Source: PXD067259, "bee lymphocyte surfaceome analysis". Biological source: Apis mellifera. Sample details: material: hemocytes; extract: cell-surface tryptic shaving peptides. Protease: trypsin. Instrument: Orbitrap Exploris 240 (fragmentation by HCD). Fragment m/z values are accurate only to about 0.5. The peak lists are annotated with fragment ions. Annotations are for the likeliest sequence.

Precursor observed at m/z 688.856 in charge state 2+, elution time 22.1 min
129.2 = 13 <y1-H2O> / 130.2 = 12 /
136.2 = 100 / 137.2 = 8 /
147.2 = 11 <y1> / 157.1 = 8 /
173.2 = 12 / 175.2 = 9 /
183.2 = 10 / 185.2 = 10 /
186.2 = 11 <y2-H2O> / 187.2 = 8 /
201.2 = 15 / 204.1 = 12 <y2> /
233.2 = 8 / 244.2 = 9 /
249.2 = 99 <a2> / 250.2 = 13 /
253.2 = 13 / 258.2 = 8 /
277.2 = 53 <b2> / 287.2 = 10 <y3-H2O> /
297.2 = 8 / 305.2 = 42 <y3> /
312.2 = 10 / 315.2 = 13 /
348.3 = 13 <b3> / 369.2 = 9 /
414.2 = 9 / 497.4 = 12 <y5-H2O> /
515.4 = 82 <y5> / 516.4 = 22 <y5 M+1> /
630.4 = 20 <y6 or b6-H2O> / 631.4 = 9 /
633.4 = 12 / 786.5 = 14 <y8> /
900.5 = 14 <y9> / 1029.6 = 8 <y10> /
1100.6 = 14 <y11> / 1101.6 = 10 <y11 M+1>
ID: YLAENGVDPITGK [0.99]
Formula: C61H97N15O21
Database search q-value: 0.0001
Source protein: Pre-mRNA-processing factor 19 (408750, A0A7M7R4T2)
Organism: Apis mellifera
Observed mass: 1375.697 Da